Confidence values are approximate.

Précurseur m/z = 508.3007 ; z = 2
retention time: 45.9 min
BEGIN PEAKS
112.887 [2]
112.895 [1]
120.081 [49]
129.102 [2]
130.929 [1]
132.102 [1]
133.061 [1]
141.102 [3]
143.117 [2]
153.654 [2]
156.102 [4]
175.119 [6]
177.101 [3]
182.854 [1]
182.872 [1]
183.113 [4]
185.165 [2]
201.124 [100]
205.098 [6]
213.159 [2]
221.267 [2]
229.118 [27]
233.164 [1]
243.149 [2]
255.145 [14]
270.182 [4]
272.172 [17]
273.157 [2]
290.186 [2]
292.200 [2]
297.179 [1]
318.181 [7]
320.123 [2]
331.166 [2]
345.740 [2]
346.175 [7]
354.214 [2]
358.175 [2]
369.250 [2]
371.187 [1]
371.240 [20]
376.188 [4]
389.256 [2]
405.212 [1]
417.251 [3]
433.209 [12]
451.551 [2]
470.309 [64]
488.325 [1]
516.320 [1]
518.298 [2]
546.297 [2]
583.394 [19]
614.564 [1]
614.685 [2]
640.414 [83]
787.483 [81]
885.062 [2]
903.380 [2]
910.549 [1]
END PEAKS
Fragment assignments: y1 +R 175.119, y2 +P 272.172, y3 +V 371.240, y4 +V 470.309, y5 +I 583.394, y5++ 292.200, y6 +G 640.414, y7 +F 787.483, b2 +DI 229.118, b3 +F 376.188, b4 +G 433.209, b5 +I 546.297, y2-NH3 255.145, y3-NH3 354.214, b3-H2O 358.175, a2 201.124, a4 405.212, a5 518.298, int(FG-CO) 177.101, int(IV-CO) 185.165, int(FG) 205.098, int(IV) 213.159, int(GIV) 270.182, int(IFG) 318.181, int(GIVV) 369.250, int(FGIV) 417.251, imm(F) 120.081
Putative peptide: DIFGIVVPR
Chance of being right: 0.99
Other contenders: none in contention
Modifications: none
Theoretical neutral mass: 1014.5862 Da
Mass error: +0.6 ppm
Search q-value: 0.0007
Organism: Saccharomyces cerevisiae
Cleavage: one end was not made by the enzyme

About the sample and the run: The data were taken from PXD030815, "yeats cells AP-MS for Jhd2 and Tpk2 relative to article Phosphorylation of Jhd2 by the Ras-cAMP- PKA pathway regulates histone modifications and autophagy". This one is from Saccharomyces cerevisiae. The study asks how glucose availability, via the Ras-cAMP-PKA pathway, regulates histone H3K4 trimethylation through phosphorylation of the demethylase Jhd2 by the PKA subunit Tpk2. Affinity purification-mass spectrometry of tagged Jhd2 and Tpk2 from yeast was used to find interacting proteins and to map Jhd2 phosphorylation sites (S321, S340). Sample conditions: material: affinity-purified protein complexes from cell lysate; medium: YPD rich medium; time: grown to OD600 1.0; extract: anti-FLAG or IgG bead affinity purification, on-bead trypsin digest. Cleaved with trypsin. Mass spectrometer Q Exactive HF, fragmentation HCD.